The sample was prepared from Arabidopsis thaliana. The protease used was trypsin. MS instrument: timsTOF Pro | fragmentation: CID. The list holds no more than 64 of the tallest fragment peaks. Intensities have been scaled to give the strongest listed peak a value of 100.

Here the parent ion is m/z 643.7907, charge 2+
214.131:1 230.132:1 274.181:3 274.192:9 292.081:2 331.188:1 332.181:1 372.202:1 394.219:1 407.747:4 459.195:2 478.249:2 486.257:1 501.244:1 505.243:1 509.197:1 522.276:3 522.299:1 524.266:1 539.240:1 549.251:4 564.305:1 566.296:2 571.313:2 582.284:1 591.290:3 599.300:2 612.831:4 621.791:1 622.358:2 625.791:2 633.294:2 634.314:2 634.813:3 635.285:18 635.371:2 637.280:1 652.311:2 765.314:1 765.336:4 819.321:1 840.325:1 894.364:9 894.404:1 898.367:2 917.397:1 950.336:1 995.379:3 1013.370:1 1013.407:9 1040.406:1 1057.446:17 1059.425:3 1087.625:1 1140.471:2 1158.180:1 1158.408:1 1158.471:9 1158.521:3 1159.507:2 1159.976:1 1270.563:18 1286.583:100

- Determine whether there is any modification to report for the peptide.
  Yes, carbamidomethylation on C7.

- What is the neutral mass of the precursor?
  1285.567 Da, which is the difference m/z − 1.00728 multiplied by 2.

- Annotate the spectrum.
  [(274.192, "y2+"), (549.251, "y4+"), (765.314, "y6+"), (894.364, "y7+"), (1057.446, "y8+"), (1158.471, "y9+"), (898.367, "b7+"), (1013.370, "b8+"), (1040.406, "y8-NH3+"), (1140.471, "y9-H2O+"), (633.294, "b5-H2O+"), (995.379, "b8-H2O+"), (635.285, "prec-NH3++")]

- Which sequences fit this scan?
  KTYEESC(+57.02)DVR
Match confidence: 99%

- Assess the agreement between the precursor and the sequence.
  The mass error is +4.6 ppm, as the calculated m/z is 643.7877.

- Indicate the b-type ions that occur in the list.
  b7 and b8.

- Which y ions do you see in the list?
  y2, y4, y6, y7, y8 and y9.